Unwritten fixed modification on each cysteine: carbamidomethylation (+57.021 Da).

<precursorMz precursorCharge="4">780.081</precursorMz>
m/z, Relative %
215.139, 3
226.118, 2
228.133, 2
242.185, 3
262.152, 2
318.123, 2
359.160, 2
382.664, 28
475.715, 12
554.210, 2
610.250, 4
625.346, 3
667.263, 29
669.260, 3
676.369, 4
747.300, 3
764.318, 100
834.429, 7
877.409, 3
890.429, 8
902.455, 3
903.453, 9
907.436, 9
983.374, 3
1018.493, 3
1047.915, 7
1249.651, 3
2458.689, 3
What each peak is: y5 at 610.250; y6 at 667.263; y7 at 764.318; y7++ at 382.664; y8 at 877.409; b2 at 242.185; b6 at 676.369; b8 at 907.436; b16++ at 983.374; y2-NH3 at 318.123; y7-NH3 at 747.300
Candidates, best first:
* LKSFAECAYGDCCKDCQFLPGGSMCR, 90%
Chemical formula: C128H197N37O42S6 | Matched intensity: 71% | Cleavages seen: 8 of 25 | Protein match: Disintegrin and metalloproteinase domain-containing protein 9 (Adam9, Q61072) | Taxon: Mus musculus | Precursor neutral mass: 3116.295 Da | Order not fixed by the main ion series: L1-K2, S3-E6, C7-A8, Y9-C16, Q17-F18, G22-R26

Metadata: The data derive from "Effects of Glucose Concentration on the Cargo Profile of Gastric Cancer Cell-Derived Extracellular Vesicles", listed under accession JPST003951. The sample originates from Mus musculus. Conditions of this sample: strain: GAN-KP gastric cancer cells; material: extracellular vesicles from conditioned medium. For digestion, trypsin was used. The mass spectrometer used for acquisition was Q Exactive.